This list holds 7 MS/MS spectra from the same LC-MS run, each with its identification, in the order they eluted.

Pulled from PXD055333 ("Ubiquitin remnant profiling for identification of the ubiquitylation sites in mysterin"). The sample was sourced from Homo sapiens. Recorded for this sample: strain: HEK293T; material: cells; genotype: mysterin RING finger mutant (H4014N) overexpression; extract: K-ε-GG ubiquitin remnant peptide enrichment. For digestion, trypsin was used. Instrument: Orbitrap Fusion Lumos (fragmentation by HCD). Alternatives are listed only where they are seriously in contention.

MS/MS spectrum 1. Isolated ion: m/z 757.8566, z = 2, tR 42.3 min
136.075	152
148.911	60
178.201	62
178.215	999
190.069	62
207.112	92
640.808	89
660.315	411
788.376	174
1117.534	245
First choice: YAYSK(+114.04)QPEVC(+57.02)R (confidence 90%)
Mods: a diglycine remnant of ubiquitin on K5 and carbamidomethylation on C10; Formula: C65H99N19O21S; Precursor error: +0.2 ppm; Backbone bonds with an ion: 4 of 10; Protein match: Protein adenylyltransferase SelO, mitochondrial (SELENOO, Q9BVL4)
Fragment assignments: imm Y (136.075), a2 (207.112), y9²⁺ (640.808), y5 (660.315), y6 (788.376), y8 (1117.534)

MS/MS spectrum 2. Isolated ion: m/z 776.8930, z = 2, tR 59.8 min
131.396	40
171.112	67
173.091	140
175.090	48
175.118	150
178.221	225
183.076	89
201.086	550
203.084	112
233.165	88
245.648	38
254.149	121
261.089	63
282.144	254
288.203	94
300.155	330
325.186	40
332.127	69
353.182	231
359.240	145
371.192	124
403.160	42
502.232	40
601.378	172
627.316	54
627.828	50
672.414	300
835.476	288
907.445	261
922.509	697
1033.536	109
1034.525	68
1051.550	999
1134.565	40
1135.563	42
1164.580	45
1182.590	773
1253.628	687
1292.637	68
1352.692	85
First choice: EAVAMESYAK(+114.04)ALR (confidence 99%)
Mods: a diglycine remnant of ubiquitin on K10; Formula: C66H109N19O22S; Precursor error: -0.1 ppm; Backbone bonds with an ion: 11 of 12; Protein match: T-complex protein 1 subunit beta (CCT2, P78371)
Fragment assignments: AV internal (171.112), a2 (173.091), AM-CO internal (175.090), y1 (175.118), b2-H2O (183.076), b2 (201.086), AM internal (203.084), ME internal (261.089), b3-H2O (282.144), y2 (288.203), b3 (300.155), AME internal (332.127), b4-H2O (353.182), y3 (359.240), b4 (371.192), b5 (502.232), y4 (601.378), y10²⁺ (627.316), y5 (672.414), y6 (835.476), y7 (922.509), y8-H2O (1033.536), y8-NH3 (1034.525), y8 (1051.550), y9-H2O (1164.580), y9 (1182.590), y10 (1253.628), y11 (1352.692)

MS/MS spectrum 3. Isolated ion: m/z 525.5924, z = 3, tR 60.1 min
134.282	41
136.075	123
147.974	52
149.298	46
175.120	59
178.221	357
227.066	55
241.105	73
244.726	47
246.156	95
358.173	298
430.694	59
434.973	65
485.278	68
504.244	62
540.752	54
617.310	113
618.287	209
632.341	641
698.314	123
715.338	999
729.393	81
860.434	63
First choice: K(+114.04)IEFPMPNEEAR (confidence 99%)
Mods: a diglycine remnant of ubiquitin on K1; Formula: C68H107N19O22S; Precursor error: -0.3 ppm; Backbone bonds with an ion: 8 of 11; Protein match: 26S proteasome regulatory subunit 6A (PSMC3, P17980)
Fragment assignments: y1 (175.120), y2 (246.156), y6²⁺ (358.173), b3 (485.278), y4 (504.244), y5 (618.287), b4 (632.341), y6-NH3 (698.314), y6 (715.338), b5 (729.393), b6 (860.434)

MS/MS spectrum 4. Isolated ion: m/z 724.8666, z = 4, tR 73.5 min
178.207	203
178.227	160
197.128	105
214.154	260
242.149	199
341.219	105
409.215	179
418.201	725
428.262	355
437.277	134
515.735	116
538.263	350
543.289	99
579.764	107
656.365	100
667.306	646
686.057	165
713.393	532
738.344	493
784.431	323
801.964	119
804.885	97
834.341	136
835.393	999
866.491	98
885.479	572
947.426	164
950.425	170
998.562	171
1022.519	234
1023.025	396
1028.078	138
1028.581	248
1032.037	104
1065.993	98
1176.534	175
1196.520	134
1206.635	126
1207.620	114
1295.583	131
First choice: QIVLAK(+114.04)VDQALHTQTDADPAEEYAR (confidence 90%)
Mods: a diglycine remnant of ubiquitin on K6; Formula: C124H198N36O44; Precursor error: +0.4 ppm; Backbone bonds with an ion: 7 of 24; Protein match: Thimet oligopeptidase (THOP1, P52888)
Fragment assignments: a2 (214.154), b2 (242.149), b3 (341.219), y7²⁺ (418.201), b4-NH3 (437.277), y4 (538.263), y5 (667.306), y6 (738.344), y7 (835.393), y8 (950.425), b18-H2O²⁺ (1022.519), b18-NH3²⁺ (1023.025)

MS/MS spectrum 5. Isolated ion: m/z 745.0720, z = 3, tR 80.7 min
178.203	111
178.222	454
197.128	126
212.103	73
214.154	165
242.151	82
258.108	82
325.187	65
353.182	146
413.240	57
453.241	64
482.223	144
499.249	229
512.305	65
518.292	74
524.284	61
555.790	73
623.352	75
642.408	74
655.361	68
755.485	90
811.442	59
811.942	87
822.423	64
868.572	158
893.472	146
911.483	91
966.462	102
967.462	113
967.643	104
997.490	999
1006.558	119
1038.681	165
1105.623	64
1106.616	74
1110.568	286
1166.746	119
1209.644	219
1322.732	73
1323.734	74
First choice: QIQELVEAIVLPMNHK(+114.04)EK (confidence 99%)
Mods: a diglycine remnant of ubiquitin on K16; Formula: C98H165N27O30S; Precursor error: +0.2 ppm; Backbone bonds with an ion: 9 of 17; Protein match: 26S proteasome regulatory subunit 6A (PSMC3, P17980)
Fragment assignments: a2 (214.154), b2 (242.151), QE internal (258.108), b3-NH3 (353.182), LVEA internal (413.240), b4-NH3 (482.223), b4 (499.249), y3 (518.292), y8²⁺ (555.790), y4 (655.361), y13²⁺ (811.442), y13²⁺ iso1 (811.942), b8-H2O (893.472), b8 (911.483), y7 (997.490), b9-H2O (1006.558), b10-H2O (1105.623), b10-NH3 (1106.616), y8 (1110.568), y9 (1209.644), y10 (1322.732), y10 iso1 (1323.734)

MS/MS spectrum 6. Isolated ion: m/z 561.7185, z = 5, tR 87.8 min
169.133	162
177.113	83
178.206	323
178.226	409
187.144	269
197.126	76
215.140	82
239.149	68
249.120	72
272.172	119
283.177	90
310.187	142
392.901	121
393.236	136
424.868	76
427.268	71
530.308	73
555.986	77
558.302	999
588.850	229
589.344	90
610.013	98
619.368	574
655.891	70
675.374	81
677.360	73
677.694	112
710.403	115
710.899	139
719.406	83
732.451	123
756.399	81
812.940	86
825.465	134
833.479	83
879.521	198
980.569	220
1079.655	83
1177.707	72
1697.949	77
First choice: RISSNPVAK(+114.04)IIYGDPVTFLPHLPR (confidence 90%)
Mods: a diglycine remnant of ubiquitin on K9; Formula: C129H206N36O34; Precursor error: +2.3 ppm; Backbone bonds with an ion: 10 of 23; Protein match: E3 ubiquitin-protein ligase RNF213 (RNF213, Q63HN8)
Fragment assignments: y2 (272.172), y5²⁺ (310.187), y10³⁺ (392.901), y10³⁺ iso1 (393.236), AK(+114.04)I internal (427.268), a5 (530.308), b5 (558.302), y10²⁺ (588.850), y5 (619.368), y6 (732.451), y13²⁺ (756.399), y14²⁺ (812.940), b8 (825.465), y7 (879.521), y8 (980.569)

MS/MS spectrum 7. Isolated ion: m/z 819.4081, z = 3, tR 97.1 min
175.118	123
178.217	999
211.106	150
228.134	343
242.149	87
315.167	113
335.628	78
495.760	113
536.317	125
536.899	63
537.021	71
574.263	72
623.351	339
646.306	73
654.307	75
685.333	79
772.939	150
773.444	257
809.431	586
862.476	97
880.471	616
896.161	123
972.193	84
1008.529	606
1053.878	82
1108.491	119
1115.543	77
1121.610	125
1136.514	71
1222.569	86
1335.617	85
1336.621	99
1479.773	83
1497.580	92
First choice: VQSYEK(+114.04)EEDLLQAWSTFIR (confidence 99%)
Mods: a diglycine remnant of ubiquitin on K6; Formula: C110H166N28O36; Precursor error: +0.2 ppm; Backbone bonds with an ion: 9 of 18; Protein match: DNA polymerase delta catalytic subunit (POLD1, P28340)
Fragment assignments: y1 (175.118), b2-NH3 (211.106), b2 (228.134), LQ internal (242.149), b3 (315.167), y8-H2O²⁺ (495.760), y4 (536.317), y5 (623.351), y6 (809.431), y7 (880.471), y8 (1008.529), y9 (1121.610), b10 (1335.617), b10 iso1 (1336.621)